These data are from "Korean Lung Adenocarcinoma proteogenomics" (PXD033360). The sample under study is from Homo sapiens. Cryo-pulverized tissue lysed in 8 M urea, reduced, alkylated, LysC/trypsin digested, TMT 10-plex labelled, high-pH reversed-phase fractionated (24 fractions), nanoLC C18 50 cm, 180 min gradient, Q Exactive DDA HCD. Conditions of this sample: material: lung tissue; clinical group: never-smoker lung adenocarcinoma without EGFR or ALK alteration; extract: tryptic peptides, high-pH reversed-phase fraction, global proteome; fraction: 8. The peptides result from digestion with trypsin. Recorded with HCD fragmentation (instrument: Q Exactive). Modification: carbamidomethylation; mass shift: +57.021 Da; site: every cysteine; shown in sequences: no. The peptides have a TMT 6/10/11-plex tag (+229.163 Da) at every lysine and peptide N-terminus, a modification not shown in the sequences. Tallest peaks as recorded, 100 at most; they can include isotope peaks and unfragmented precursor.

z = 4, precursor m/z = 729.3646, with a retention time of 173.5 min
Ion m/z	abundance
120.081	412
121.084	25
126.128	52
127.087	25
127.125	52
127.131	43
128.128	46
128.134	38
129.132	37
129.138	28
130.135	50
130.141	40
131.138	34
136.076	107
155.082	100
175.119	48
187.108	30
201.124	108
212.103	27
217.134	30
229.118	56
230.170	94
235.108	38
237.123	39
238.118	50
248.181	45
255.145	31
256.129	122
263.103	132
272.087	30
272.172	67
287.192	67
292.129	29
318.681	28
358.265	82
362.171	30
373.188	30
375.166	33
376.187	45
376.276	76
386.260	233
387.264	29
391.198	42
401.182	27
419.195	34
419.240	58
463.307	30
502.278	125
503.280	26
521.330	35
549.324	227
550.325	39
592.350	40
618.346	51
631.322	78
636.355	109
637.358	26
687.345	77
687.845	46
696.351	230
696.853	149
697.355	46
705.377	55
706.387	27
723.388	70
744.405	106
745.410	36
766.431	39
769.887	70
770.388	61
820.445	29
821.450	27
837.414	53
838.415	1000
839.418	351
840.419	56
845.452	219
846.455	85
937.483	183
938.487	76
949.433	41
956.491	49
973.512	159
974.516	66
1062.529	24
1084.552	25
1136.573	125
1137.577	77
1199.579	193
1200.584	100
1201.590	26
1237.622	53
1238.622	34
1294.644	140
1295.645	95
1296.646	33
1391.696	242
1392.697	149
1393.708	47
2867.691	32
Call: GVYSSDVFDIFPGTYQTLEM(ox)FPR, probable
Modifications: oxidation on M20 | Elemental formula: C132[13C]4H197N28[15N]O40S | Share of listed intensity explained: 83% | From protein: Ceruloplasmin (CP, P00450) | Position in protein: 1009-1031 | Protein's organism: Homo sapiens | Neutral mass: 2913.429 Da
Assignments: 120.081 imm. F, 121.084 imm. F 13C, 126.128 tag reporter, 127.087 int. PG-CO, 127.125 tag reporter, 127.131 tag reporter, 128.128 tag reporter, 128.134 tag reporter, 129.132 tag reporter, 129.138 tag reporter, 130.135 tag reporter, 130.141 tag reporter, 131.138 tag reporter, 136.076 imm. Y, 155.082 int. PG, 175.119 y1, 201.124 int. DI-CO, 229.118 int. DI, 230.170 cleaved tag, 235.108 int. FD-CO, 238.118 int. PGT-H2O, 255.145 y2-NH3, 256.129 int. PGT, 263.103 int. FD, 272.172 y2, 287.192 b1, 292.129 int. YQ, 358.265 a2, 362.171 int. DVF, 376.187 int. FDI, 386.260 b2, 387.264 b2 13C, 419.195 int. PGTY, 419.240 y3, 502.278 y4-CH4SO, 503.280 y4-CH4SO 13C, 521.330 a3, 549.324 b3, 550.325 b3 13C, 618.346 b4-H2O, 631.322 y5-CH4SO, 636.355 b4, 637.358 b4 13C, 705.377 b5-H2O, 706.387 b5-H2O 13C, 723.388 b5, 744.405 y6-CH4SO, 745.410 y6-CH4SO 13C, 838.415 b6, 839.418 b6 13C, 840.419 b6 13C2, 845.452 y7-CH4SO, 846.455 y7-CH4SO 13C, 937.483 b7, 938.487 b7 13C, 973.512 y8-CH4SO, 974.516 y8-CH4SO 13C, 1084.552 b8, 1136.573 y9-CH4SO, 1137.577 y9-CH4SO 13C, 1199.579 b9, 1200.584 b9 13C, 1201.590 b9 13C2, 1237.622 y10-CH4SO, 1238.622 y10-CH4SO 13C, 1294.644 b10-H2O, 1295.645 b10-H2O 13C, 1296.646 b10-H2O 13C2, 1391.696 y12-CH4SO, 1392.697 y12-CH4SO 13C, 1393.708 y12-CH4SO 13C2